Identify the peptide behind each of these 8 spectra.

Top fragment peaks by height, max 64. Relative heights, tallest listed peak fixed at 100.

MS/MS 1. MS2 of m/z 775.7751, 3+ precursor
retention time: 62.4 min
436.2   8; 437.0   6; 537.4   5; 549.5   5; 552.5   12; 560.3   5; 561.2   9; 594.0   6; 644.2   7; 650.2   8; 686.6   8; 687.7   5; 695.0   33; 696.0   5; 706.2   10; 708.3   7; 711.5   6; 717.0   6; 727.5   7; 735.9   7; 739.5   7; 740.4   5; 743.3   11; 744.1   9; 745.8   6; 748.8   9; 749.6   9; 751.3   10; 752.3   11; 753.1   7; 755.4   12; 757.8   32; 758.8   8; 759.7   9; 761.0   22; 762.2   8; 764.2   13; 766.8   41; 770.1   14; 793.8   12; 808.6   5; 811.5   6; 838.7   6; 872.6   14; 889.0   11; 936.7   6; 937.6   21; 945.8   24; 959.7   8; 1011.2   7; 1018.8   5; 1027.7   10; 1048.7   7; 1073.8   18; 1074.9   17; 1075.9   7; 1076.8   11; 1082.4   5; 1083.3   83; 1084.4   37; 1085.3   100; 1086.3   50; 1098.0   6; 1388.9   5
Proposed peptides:
#1 (tmtpro)-MLTTADTTLNSPAK(tmtpro)PR: 99%
Modifications: a TMTpro tag on the N-terminus and a TMTpro tag on K14 | Error: +0.7 ppm | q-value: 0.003
Peak assignments:
436.2   8 b1; 437.0   6 none; 537.4   5 y7^2+; 549.5   5 b2; 552.5   12 none; 560.3   5 none; 561.2   9 none; 594.0   6 y8^2+; 644.2   7 none; 650.2   8 none; 686.6   8 none; 687.7   5 none; 695.0   33 y10^2+; 696.0   5 none; 706.2   10 none; 708.3   7 none; 711.5   6 none; 717.0   6 none; 727.5   7 b11^2+; 735.9   7 none; 739.5   7 none; 740.4   5 none; 743.3   11 none; 744.1   9 none; 745.8   6 none; 748.8   9 none; 749.6   9 none; 751.3   10 b4; 752.3   11 y11^2+; 753.1   7 none; 755.4   12 none; 757.8   32 none; 758.8   8 none; 759.7   9 none; 761.0   22 none; 762.2   8 none; 764.2   13 none; 766.8   41 b12-18^2+; 770.1   14 precursor-18^3+; 793.8   12 none; 808.6   5 none; 811.5   6 b13^2+; 838.7   6 y13^2+; 872.6   14 y5; 889.0   11 y14^2+; 936.7   6 none; 937.6   21 b6; 945.8   24 y15^2+; 959.7   8 y6; 1011.2   7 none; 1018.8   5 none; 1027.7   10 b14^2+; 1048.7   7 none; 1073.8   18 y7; 1074.9   17 none; 1075.9   7 none; 1076.8   11 none; 1082.4   5 none; 1083.3   83 none; 1084.4   37 none; 1085.3   100 none; 1086.3   50 none; 1098.0   6 none; 1388.9   5 y10

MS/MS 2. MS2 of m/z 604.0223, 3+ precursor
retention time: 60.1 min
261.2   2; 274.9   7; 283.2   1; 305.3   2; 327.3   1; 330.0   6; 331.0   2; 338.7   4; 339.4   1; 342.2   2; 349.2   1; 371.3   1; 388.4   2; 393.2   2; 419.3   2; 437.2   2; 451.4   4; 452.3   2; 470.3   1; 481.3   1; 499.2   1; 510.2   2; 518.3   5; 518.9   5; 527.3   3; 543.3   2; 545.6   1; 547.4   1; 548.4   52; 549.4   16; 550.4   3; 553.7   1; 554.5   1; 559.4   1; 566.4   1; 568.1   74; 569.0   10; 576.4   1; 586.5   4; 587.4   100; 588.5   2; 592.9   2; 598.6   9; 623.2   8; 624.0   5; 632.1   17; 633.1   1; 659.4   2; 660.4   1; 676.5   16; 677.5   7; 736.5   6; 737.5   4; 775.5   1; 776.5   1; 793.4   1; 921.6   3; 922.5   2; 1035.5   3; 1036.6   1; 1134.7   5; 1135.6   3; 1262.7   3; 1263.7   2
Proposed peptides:
#1 (tmtpro)-NFGIGQNVQPK(tmtpro): 99%
Modifications: a TMTpro tag on the N-terminus and a TMTpro tag on K11 | Error: +3.1 ppm | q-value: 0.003
Peak assignments:
261.2   2 none; 274.9   7 y2^2+; 283.2   1 none; 305.3   2 none; 327.3   1 none; 330.0   6 none; 331.0   2 none; 338.7   4 y3^2+; 339.4   1 none; 342.2   2 none; 349.2   1 none; 371.3   1 none; 388.4   2 none; 393.2   2 none; 419.3   2 none; 437.2   2 none; 451.4   4 y1; 452.3   2 y1 13C; 470.3   1 none; 481.3   1 none; 499.2   1 none; 510.2   2 none; 518.3   5 b7^2+; 518.9   5 none; 527.3   3 none; 543.3   2 none; 545.6   1 none; 547.4   1 none; 548.4   52 y2; 549.4   16 y2 13C; 550.4   3 none; 553.7   1 none; 554.5   1 none; 559.4   1 none; 566.4   1 none; 568.1   74 b8^2+; 569.0   10 none; 576.4   1 none; 586.5   4 none; 587.4   100 none; 588.5   2 none; 592.9   2 none; 598.6   9 none; 623.2   8 none; 624.0   5 none; 632.1   17 b9^2+; 633.1   1 none; 659.4   2 y3-17; 660.4   1 y3-17 13C; 676.5   16 y3; 677.5   7 y3 13C; 736.5   6 b4; 737.5   4 b4 13C; 775.5   1 none; 776.5   1 none; 793.4   1 none; 921.6   3 b6; 922.5   2 b6 13C; 1035.5   3 b7; 1036.6   1 b7 13C; 1134.7   5 b8; 1135.6   3 b8 13C; 1262.7   3 b9; 1263.7   2 b9 13C

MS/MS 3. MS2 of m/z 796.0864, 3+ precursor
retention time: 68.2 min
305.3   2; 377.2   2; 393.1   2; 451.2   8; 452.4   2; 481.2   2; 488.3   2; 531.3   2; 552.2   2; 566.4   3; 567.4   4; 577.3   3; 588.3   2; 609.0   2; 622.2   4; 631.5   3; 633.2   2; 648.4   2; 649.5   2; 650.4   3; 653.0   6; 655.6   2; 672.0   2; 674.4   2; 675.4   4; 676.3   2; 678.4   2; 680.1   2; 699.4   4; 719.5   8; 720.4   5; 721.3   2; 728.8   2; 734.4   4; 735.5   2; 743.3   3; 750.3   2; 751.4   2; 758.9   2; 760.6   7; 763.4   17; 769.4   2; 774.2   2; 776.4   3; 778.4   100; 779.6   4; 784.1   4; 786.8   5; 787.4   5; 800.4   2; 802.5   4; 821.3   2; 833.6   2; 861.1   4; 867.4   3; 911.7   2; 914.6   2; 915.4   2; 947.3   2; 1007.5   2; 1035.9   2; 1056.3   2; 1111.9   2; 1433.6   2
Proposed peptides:
#1 (tmtpro)-ADATPTDLSGAYVTATAVTTR: 90%
Modifications: a TMTpro tag on the N-terminus | Error: +1.1 ppm | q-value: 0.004
Peak assignments:
305.3   2 none; 377.2   2 y3; 393.1   2 none; 451.2   8 y9-18^2+; 452.4   2 none; 481.2   2 none; 488.3   2 none; 531.3   2 none; 552.2   2 none; 566.4   3 none; 567.4   4 none; 577.3   3 y11^2+; 588.3   2 none; 609.0   2 none; 622.2   4 none; 631.5   3 y6-17; 633.2   2 none; 648.4   2 y6; 649.5   2 y13^2+; 650.4   3 none; 653.0   6 b11^2+; 655.6   2 none; 672.0   2 none; 674.4   2 none; 675.4   4 none; 676.3   2 none; 678.4   2 none; 680.1   2 none; 699.4   4 none; 719.5   8 y7; 720.4   5 none; 721.3   2 none; 728.8   2 none; 734.4   4 b12^2+; 735.5   2 none; 743.3   3 none; 750.3   2 none; 751.4   2 none; 758.9   2 none; 760.6   7 b5; 763.4   17 y15^2+; 769.4   2 none; 774.2   2 none; 776.4   3 none; 778.4   100 none; 779.6   4 none; 784.1   4 b13^2+; 786.8   5 none; 787.4   5 none; 800.4   2 none; 802.5   4 y8-18; 821.3   2 none; 833.6   2 none; 861.1   4 b15-18^2+; 867.4   3 none; 911.7   2 none; 914.6   2 none; 915.4   2 none; 947.3   2 none; 1007.5   2 none; 1035.9   2 none; 1056.3   2 none; 1111.9   2 none; 1433.6   2 none

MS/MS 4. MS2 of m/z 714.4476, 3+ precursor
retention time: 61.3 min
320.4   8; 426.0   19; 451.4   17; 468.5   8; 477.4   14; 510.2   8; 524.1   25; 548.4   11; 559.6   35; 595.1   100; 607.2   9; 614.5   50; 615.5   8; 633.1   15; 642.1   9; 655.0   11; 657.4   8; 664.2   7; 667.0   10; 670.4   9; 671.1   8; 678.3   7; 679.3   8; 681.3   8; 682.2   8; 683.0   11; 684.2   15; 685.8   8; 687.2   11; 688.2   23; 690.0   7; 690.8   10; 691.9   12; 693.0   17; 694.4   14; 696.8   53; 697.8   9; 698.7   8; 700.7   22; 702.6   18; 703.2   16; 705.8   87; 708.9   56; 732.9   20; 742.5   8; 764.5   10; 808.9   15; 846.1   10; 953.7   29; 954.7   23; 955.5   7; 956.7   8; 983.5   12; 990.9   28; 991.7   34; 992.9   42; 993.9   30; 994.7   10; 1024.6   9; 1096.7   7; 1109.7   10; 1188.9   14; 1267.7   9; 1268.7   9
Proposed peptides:
#1 (tmtpro)-K(tmtpro)LPVAAPNQYK(tmtpro): 99%
Modifications: a TMTpro tag on the N-terminus, a TMTpro tag on K1 and a TMTpro tag on K11 | Error: +0.9 ppm | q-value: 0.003
Peak assignments:
320.4   8 none; 426.0   19 b2^2+; 451.4   17 y1; 468.5   8 y5-18^2+; 477.4   14 y5^2+; 510.2   8 none; 524.1   25 b4^2+; 548.4   11 y7^2+; 559.6   35 b5^2+; 595.1   100 b6^2+; 607.2   9 none; 614.5   50 y2; 615.5   8 y2 13C; 633.1   15 none; 642.1   9 none; 655.0   11 none; 657.4   8 none; 664.2   7 none; 667.0   10 none; 670.4   9 none; 671.1   8 none; 678.3   7 none; 679.3   8 none; 681.3   8 none; 682.2   8 none; 683.0   11 none; 684.2   15 none; 685.8   8 none; 687.2   11 none; 688.2   23 none; 690.0   7 none; 690.8   10 none; 691.9   12 none; 693.0   17 none; 694.4   14 none; 696.8   53 none; 697.8   9 none; 698.7   8 none; 700.7   22 b8^2+; 702.6   18 none; 703.2   16 y10^2+; 705.8   87 none; 708.9   56 precursor-18^3+; 732.9   20 none; 742.5   8 y3; 764.5   10 b9^2+; 808.9   15 none; 846.1   10 b10^2+; 953.7   29 y5; 954.7   23 none; 955.5   7 none; 956.7   8 none; 983.5   12 none; 990.9   28 none; 991.7   34 none; 992.9   42 none; 993.9   30 none; 994.7   10 none; 1024.6   9 y6; 1096.7   7 none; 1109.7   10 none; 1188.9   14 b6; 1267.7   9 none; 1268.7   9 none

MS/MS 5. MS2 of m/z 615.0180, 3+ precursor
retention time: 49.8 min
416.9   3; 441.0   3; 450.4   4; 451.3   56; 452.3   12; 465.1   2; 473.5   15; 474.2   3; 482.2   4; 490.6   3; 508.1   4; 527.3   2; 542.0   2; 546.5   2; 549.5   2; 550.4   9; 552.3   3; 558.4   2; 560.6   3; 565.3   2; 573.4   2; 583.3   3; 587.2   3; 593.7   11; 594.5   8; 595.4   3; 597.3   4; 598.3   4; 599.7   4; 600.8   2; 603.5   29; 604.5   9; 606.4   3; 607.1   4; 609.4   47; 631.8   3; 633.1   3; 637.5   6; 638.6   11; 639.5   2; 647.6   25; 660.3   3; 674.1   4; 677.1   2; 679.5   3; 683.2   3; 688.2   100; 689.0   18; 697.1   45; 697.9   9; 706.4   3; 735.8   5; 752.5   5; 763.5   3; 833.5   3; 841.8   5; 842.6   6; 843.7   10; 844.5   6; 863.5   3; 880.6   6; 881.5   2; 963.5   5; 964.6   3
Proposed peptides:
#1 (tmtpro)-TAGTAGSIQDSVK(tmtpro): 99%
Modifications: a TMTpro tag on the N-terminus and a TMTpro tag on K13 | Error: -1.2 ppm | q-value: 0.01
Peak assignments:
416.9   3 none; 441.0   3 none; 450.4   4 none; 451.3   56 y1; 452.3   12 y1 13C; 465.1   2 none; 473.5   15 b8-18^2+; 474.2   3 none; 482.2   4 none; 490.6   3 none; 508.1   4 none; 527.3   2 none; 542.0   2 none; 546.5   2 none; 549.5   2 none; 550.4   9 y2; 552.3   3 none; 558.4   2 none; 560.6   3 none; 565.3   2 none; 573.4   2 none; 583.3   3 none; 587.2   3 none; 593.7   11 none; 594.5   8 none; 595.4   3 none; 597.3   4 none; 598.3   4 none; 599.7   4 none; 600.8   2 none; 603.5   29 none; 604.5   9 none; 606.4   3 none; 607.1   4 none; 609.4   47 precursor-18^3+; 631.8   3 none; 633.1   3 none; 637.5   6 y3; 638.6   11 b11-18^2+; 639.5   2 none; 647.6   25 b11^2+; 660.3   3 none; 674.1   4 none; 677.1   2 none; 679.5   3 none; 683.2   3 none; 688.2   100 b12-18^2+; 689.0   18 none; 697.1   45 b12^2+; 697.9   9 none; 706.4   3 b5; 735.8   5 none; 752.5   5 y4; 763.5   3 b6; 833.5   3 none; 841.8   5 none; 842.6   6 none; 843.7   10 none; 844.5   6 none; 863.5   3 none; 880.6   6 y5; 881.5   2 y5 13C; 963.5   5 b8; 964.6   3 b8 13C

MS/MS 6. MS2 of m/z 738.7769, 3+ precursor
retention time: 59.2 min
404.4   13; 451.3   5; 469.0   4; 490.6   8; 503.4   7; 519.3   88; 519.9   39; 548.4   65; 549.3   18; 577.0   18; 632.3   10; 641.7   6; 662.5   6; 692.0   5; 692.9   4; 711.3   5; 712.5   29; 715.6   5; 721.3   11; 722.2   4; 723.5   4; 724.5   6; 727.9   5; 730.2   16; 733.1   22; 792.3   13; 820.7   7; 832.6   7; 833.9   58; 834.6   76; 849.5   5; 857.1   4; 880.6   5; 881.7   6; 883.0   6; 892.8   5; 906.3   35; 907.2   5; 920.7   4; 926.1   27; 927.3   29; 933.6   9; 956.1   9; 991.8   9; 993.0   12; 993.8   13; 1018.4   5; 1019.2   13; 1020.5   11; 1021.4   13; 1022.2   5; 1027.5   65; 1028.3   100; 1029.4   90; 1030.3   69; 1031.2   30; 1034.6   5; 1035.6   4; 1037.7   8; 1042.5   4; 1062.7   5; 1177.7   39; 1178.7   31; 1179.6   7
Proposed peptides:
#1 (tmtpro)-VVETVTEDGK(tmtpro)PK(tmtpro): 99%
Modifications: a TMTpro tag on the N-terminus, a TMTpro tag on K10 and a TMTpro tag on K12 | Error: -0.0 ppm | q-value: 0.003
Peak assignments:
404.4   13 b1; 451.3   5 y1; 469.0   4 none; 490.6   8 none; 503.4   7 b2; 519.3   88 y4^2+; 519.9   39 none; 548.4   65 y2; 549.3   18 y2 13C; 577.0   18 y5^2+; 632.3   10 b3; 641.7   6 y6^2+; 662.5   6 none; 692.0   5 y7^2+; 692.9   4 none; 711.3   5 none; 712.5   29 none; 715.6   5 none; 721.3   11 none; 722.2   4 none; 723.5   4 none; 724.5   6 none; 727.9   5 none; 730.2   16 none; 733.1   22 none; 792.3   13 y9^2+; 820.7   7 none; 832.6   7 b5; 833.9   58 b10^2+; 834.6   76 none; 849.5   5 none; 857.1   4 none; 880.6   5 none; 881.7   6 none; 883.0   6 none; 892.8   5 none; 906.3   35 y11^2+; 907.2   5 none; 920.7   4 none; 926.1   27 none; 927.3   29 none; 933.6   9 b6; 956.1   9 none; 991.8   9 none; 993.0   12 none; 993.8   13 none; 1018.4   5 none; 1019.2   13 none; 1020.5   11 none; 1021.4   13 none; 1022.2   5 none; 1027.5   65 none; 1028.3   100 none; 1029.4   90 none; 1030.3   69 none; 1031.2   30 none; 1034.6   5 none; 1035.6   4 none; 1037.7   8 y4; 1042.5   4 none; 1062.7   5 b7; 1177.7   39 b8; 1178.7   31 b8 13C; 1179.6   7 none

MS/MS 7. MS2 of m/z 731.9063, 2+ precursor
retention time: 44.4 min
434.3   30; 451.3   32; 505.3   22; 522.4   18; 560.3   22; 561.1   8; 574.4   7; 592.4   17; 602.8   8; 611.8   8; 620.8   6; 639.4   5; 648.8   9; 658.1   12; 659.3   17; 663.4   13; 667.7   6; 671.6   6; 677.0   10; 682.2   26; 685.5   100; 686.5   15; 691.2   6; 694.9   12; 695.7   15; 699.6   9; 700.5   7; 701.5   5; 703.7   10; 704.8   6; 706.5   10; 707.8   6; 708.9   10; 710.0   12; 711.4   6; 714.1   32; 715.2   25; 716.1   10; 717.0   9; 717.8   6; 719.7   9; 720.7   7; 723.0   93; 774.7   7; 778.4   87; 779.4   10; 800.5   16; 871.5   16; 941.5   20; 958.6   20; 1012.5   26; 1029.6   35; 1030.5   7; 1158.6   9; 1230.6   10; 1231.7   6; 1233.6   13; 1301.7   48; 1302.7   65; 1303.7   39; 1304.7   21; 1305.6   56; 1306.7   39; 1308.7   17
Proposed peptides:
#1 (tmtpro)-EASADYAK(tmtpro): 99%
Modifications: a TMTpro tag on the N-terminus and a TMTpro tag on K8 | Error: +1.4 ppm | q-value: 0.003
Peak assignments:
434.3   30 b1; 451.3   32 y1; 505.3   22 b2; 522.4   18 y2; 560.3   22 none; 561.1   8 none; 574.4   7 b3-18; 592.4   17 b3; 602.8   8 none; 611.8   8 none; 620.8   6 none; 639.4   5 none; 648.8   9 none; 658.1   12 none; 659.3   17 none; 663.4   13 b4; 667.7   6 none; 671.6   6 none; 677.0   10 none; 682.2   26 none; 685.5   100 y3; 686.5   15 y3 13C; 691.2   6 none; 694.9   12 none; 695.7   15 none; 699.6   9 none; 700.5   7 none; 701.5   5 none; 703.7   10 none; 704.8   6 none; 706.5   10 none; 707.8   6 none; 708.9   10 none; 710.0   12 none; 711.4   6 none; 714.1   32 none; 715.2   25 none; 716.1   10 none; 717.0   9 none; 717.8   6 none; 719.7   9 none; 720.7   7 none; 723.0   93 precursor-18^2+; 774.7   7 none; 778.4   87 b5; 779.4   10 b5 13C; 800.5   16 y4; 871.5   16 y5; 941.5   20 b6; 958.6   20 y6; 1012.5   26 b7; 1029.6   35 y7; 1030.5   7 y7 13C; 1158.6   9 none; 1230.6   10 none; 1231.7   6 none; 1233.6   13 none; 1301.7   48 none; 1302.7   65 none; 1303.7   39 none; 1304.7   21 none; 1305.6   56 none; 1306.7   39 none; 1308.7   17 none

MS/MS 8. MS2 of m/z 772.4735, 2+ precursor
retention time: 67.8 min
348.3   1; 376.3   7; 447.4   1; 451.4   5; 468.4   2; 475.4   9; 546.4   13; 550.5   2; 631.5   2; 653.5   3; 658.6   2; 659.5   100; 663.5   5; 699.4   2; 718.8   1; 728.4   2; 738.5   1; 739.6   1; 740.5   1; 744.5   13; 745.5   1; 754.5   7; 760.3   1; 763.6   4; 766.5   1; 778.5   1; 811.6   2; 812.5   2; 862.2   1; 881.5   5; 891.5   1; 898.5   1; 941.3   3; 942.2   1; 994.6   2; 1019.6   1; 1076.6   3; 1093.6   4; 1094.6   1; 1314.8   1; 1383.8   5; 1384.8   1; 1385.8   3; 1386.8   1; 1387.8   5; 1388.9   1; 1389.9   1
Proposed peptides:
#1 (tmtpro)-YGQIDLVK(tmtpro): 90%
Modifications: a TMTpro tag on the N-terminus and a TMTpro tag on K8 | Error: +3.7 ppm | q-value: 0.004
Peak assignments:
348.3   1 none; 376.3   7 none; 447.4   1 none; 451.4   5 y1; 468.4   2 b1; 475.4   9 none; 546.4   13 none; 550.5   2 y2; 631.5   2 none; 653.5   3 b3; 658.6   2 none; 659.5   100 none; 663.5   5 y3; 699.4   2 none; 718.8   1 none; 728.4   2 none; 738.5   1 none; 739.6   1 none; 740.5   1 none; 744.5   13 none; 745.5   1 none; 754.5   7 none; 760.3   1 none; 763.6   4 precursor-18^2+; 766.5   1 b4; 778.5   1 none; 811.6   2 none; 812.5   2 none; 862.2   1 none; 881.5   5 b5; 891.5   1 none; 898.5   1 none; 941.3   3 none; 942.2   1 none; 994.6   2 b6; 1019.6   1 none; 1076.6   3 none; 1093.6   4 b7; 1094.6   1 b7 13C; 1314.8   1 none; 1383.8   5 none; 1384.8   1 none; 1385.8   3 none; 1386.8   1 none; 1387.8   5 none; 1388.9   1 none; 1389.9   1 none

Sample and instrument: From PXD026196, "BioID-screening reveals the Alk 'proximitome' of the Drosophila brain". Origin (species): Drosophila melanogaster. The study maps proteins in proximity to the receptor tyrosine kinase Alk in the Drosophila larval brain by in vivo proximity labelling with BirA*, TurboID and miniTurbo fused to endogenous Alk via CRISPR/Cas9 knock-in. Biotinylated proteins were enriched on streptavidin and quantified by multiplexed TMTpro LC-MS/MS against control brains. The sample: material: larval brain; extract: streptavidin pull-down of biotinylated proteins. Protease: trypsin. The spectra come from Orbitrap Fusion Lumos, and fragmentation was by CID. MS2 resolution: low (0.5 m/z tolerance).